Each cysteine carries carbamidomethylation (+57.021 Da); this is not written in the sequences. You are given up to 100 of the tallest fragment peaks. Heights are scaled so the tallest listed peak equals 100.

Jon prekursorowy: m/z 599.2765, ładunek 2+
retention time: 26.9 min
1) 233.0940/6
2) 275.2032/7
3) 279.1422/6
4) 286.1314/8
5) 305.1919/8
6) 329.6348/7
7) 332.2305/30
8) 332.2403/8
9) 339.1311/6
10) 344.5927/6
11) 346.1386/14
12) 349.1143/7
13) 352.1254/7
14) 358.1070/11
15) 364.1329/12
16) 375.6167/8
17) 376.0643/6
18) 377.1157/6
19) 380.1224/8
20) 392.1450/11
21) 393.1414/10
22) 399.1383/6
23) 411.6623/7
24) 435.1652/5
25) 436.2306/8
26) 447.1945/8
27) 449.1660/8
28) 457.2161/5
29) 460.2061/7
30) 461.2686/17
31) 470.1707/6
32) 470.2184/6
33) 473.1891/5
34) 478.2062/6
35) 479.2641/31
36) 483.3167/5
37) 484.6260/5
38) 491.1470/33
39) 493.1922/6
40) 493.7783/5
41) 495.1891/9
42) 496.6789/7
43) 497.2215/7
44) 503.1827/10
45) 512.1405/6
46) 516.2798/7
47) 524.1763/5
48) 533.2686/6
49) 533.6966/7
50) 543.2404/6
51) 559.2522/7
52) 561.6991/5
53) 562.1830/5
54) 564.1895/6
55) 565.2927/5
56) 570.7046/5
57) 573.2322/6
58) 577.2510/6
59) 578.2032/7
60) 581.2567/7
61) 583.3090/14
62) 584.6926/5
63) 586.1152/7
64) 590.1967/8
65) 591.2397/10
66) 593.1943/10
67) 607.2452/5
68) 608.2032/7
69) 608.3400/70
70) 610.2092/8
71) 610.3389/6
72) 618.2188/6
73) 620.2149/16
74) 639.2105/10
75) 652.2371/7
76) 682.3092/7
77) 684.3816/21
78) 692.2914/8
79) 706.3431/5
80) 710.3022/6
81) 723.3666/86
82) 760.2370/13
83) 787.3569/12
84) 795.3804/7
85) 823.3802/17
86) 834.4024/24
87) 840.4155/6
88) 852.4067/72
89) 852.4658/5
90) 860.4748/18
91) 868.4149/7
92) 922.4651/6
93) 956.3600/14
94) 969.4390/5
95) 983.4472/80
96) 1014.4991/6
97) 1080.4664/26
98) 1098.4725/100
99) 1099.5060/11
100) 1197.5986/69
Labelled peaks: {"275.2032": "y2", "332.2305": "y3", "461.2686": "y4", "608.3400": "y5", "723.3666": "y6", "852.4067": "y7", "983.4472": "y8", "1098.4725": "y9", "346.1386": "b3", "706.3431": "y6-NH3", "834.4024": "y7-H2O", "1080.4664": "y9-H2O", "392.1450": "int(EDF)", "449.1660": "int(DFEG)"}
Rank 1: VDMEDFEGKK 99%
Mods: none | Cleavages seen: 8 of 9 | Observed mass: 1196.538 Da

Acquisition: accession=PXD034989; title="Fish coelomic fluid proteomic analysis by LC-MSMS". Peptides were generated by digestion with trypsin. The instrument used was timsTOF Pro.